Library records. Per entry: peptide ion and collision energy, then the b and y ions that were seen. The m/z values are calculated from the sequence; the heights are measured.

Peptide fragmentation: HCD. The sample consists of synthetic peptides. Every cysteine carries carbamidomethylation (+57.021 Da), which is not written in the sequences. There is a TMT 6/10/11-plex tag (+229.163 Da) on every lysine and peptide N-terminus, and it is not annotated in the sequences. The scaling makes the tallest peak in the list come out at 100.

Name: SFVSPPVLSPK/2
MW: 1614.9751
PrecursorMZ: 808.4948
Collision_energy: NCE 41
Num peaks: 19
317.202 55 b1+
376.276 28 y1+
435.287 1 y6++
464.271 76 b2+
473.328 100 y2+
483.813 5 y7++
560.361 34 y3+
563.339 51 b3+
650.371 47 b4+
673.445 17 y4+
747.424 3 b5+
772.513 3 y5+
844.477 1 b6+
869.566 10 y6+
943.545 6 b7+
966.619 15 y7+
1053.651 3 y8+
1056.629 2 b8+
1143.661 1 b9+

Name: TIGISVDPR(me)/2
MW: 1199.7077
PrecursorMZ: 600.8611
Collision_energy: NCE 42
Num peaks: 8
189.135 24 y1+
286.187 100 y2+
331.218 14 b1+
444.302 5 b2+
501.323 11 b3+
614.407 4 b4+
701.440 4 b5+
915.535 5 b7+

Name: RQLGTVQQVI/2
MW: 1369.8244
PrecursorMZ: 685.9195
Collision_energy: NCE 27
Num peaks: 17
132.102 2 y1+
231.170 6 y2+
359.229 3 y3+
386.271 3 b1+
393.245 1 b5++
442.779 3 b6++
487.287 1 y4+
506.809 14 b7++
514.330 1 b2+
570.838 90 b8++
620.372 100 b9++
627.414 2 b3+
687.404 4 y6+
785.483 2 b5+
884.552 5 b6+
1012.610 6 b7+
1140.669 4 b8+

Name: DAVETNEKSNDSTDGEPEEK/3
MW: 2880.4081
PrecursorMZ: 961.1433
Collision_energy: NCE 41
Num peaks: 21
345.197 71 b1+
376.276 54 y1+
416.234 62 b2+
505.318 36 y2+
515.303 45 b3+
634.361 4 y3+
644.345 34 b4+
673.372 8 b8++
716.888 6 b9++
731.414 100 y4+
745.393 7 b5+
773.909 5 b10++
831.423 25 b11++
859.436 11 b6+
860.456 8 y5+
917.478 41 y6+
982.976 15 b14++
988.478 15 b7+
1032.505 8 y7+
1076.008 5 b16++
1220.584 8 y9+

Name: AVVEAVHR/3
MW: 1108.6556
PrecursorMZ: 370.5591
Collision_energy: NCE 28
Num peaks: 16
156.593 9 y2++
175.119 21 y1+
206.127 8 y3++
241.645 8 y4++
301.207 24 b1+
306.167 2 y5++
312.178 40 y2+
400.276 100 b2+
411.246 31 y3+
482.283 48 y4+
499.344 53 b3+
611.326 29 y5+
628.387 31 b4+
699.424 13 b5+
710.394 2 y6+
798.492 1 b6+

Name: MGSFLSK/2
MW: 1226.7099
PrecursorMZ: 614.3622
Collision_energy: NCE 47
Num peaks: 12
361.211 58 b1+
376.276 100 y1+
418.232 45 b2+
463.308 72 y2+
505.264 82 b3+
576.392 21 y3+
652.333 47 b4+
723.460 9 y4+
765.417 14 b5+
810.492 4 y5+
852.449 4 b6+
867.514 11 y6+

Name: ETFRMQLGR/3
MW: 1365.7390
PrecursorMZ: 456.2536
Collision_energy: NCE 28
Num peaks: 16
175.119 100 y1+
232.140 19 y2+
302.665 8 y5++
359.213 23 b1+
380.716 3 y6++
382.219 58 b4++
447.739 13 b5++
454.250 11 y7++
460.260 48 b2+
473.283 39 y4+
504.774 47 y8++
511.768 35 b6++
568.310 23 b7++
596.821 56 b8++
604.324 34 y5+
607.329 27 b3+

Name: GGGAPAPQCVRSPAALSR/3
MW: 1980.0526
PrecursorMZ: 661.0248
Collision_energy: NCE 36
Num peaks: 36
175.119 52 y1+
262.151 6 y2+
287.192 7 b1+
307.685 2 y6++
344.213 4 b2+
351.201 1 y7++
375.235 4 y3+
401.235 11 b3+
429.251 4 y8++
446.272 4 y4+
472.272 72 b4+
478.785 6 y9++
517.309 3 y5+
558.801 4 y10++
569.324 10 b5+
614.362 24 y6+
622.830 1 y11++
640.362 100 b6+
640.840 15 b11++
671.356 12 y12++
684.356 11 b12++
701.394 30 y7+
706.875 2 y13++
737.414 1 b7+
755.401 27 y14++
768.401 22 b14++
790.920 6 y15++
803.920 49 b15++
819.431 6 y16++
847.941 10 y17++
860.462 24 b16++
865.473 9 b8+
903.978 33 b17++
1025.504 3 b9+
1116.594 1 y10+
1124.572 2 b10+

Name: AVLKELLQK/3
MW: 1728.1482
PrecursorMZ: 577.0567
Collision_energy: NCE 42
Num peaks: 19
301.207 95 b1+
376.276 85 y1+
400.276 83 b2+
435.812 30 b4++
500.334 100 b5++
504.334 70 y2+
513.360 43 b3+
556.876 73 b6++
608.905 20 y6++
613.418 35 b7++
617.418 62 y3+
665.447 32 y7++
677.447 27 b8++
714.981 32 y8++
730.502 43 y4+
859.545 40 y5+
999.660 12 b5+
1112.744 5 b6+
1225.828 5 b7+

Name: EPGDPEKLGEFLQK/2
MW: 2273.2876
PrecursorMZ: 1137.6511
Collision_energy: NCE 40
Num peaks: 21
359.213 92 b1+
376.276 40 y1+
456.266 7 b2+
504.334 24 y2+
513.287 4 b3+
617.418 12 y3+
628.314 100 b4+
710.950 8 y8++
755.911 5 b10++
764.487 18 y4+
775.471 3 y9++
823.998 42 y10++
829.445 3 b11++
854.409 5 b6+
893.529 6 y5+
950.551 25 y6+
958.548 6 y13++
1063.635 15 y7+
1211.667 8 b7+
1420.893 4 y8+
1646.988 10 y10+

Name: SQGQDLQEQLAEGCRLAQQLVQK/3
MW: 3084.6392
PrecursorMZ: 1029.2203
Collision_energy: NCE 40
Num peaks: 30
317.202 27 b1+
376.276 91 y1+
445.261 23 b2+
502.282 13 b3+
504.334 48 y2+
603.403 29 y3+
630.341 22 b4+
656.917 6 y9++
716.487 19 y4+
745.368 100 b5+
765.443 32 y11++
829.964 6 y12++
844.545 12 y5+
858.452 30 b6+
865.483 14 y13++
986.054 6 y15++
986.510 35 b7+
1043.641 8 y7+
1115.553 25 b8+
1156.725 9 y8+
1171.147 21 y18++
1185.587 16 b19++
1228.660 10 y19++
1242.129 8 b20++
1243.612 16 b9+
1291.663 12 b21++
1321.200 6 y21++
1355.693 11 b22++
1356.696 18 b10+
1556.775 9 b12+